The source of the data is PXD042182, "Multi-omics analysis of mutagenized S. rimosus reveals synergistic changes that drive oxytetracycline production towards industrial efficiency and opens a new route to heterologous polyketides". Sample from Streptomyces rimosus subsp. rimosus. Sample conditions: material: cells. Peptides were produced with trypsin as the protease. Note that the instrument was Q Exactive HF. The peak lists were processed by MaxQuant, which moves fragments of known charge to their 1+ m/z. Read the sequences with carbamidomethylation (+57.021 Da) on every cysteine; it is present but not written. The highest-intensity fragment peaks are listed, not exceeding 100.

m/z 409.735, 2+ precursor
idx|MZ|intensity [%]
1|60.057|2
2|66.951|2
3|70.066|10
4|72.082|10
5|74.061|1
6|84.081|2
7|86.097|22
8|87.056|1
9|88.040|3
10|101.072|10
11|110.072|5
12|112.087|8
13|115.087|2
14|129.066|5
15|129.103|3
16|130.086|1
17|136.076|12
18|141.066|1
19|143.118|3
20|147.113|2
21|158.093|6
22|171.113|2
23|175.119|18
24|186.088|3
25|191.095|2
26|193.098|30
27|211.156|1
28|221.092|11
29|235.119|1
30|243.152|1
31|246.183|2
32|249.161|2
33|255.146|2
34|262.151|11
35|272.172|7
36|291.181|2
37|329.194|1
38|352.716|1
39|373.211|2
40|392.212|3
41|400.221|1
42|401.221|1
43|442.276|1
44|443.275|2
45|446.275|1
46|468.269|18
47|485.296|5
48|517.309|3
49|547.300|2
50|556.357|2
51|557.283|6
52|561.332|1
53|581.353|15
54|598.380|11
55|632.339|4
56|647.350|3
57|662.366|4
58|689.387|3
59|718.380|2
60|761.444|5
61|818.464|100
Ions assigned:
- 175.119: y1
- 272.172: y2
- 485.296: y4
- 243.152: y4^2
- 598.380: y5
- 761.444: y6
- 221.092: b2
- 547.300: b5
- 158.093: y1-NH3
- 255.146: y2-NH3
- 468.269: y4-NH3
- 581.353: y5-NH3
- 291.181: y5-NH3^2
- 193.098: a2
- 401.221: prec-NH3^2
- 818.464: prec
- 143.118: int. LG-CO
- 171.113: int. LG
- 70.066: imm. P
- 86.097: imm. L/I
- 112.087: imm. R-NH3
- 136.076: imm. Y
Sequences that fit: {"GYLGRPR": "almost certain"}
Elemental formula: C36H59N13O9
Theoretical neutral mass: 817.4559 Da
Matched intensity: 72%
Bonds covered: 5 of 6
Organism: Streptomyces rimosus
Observed mass: 817.455 Da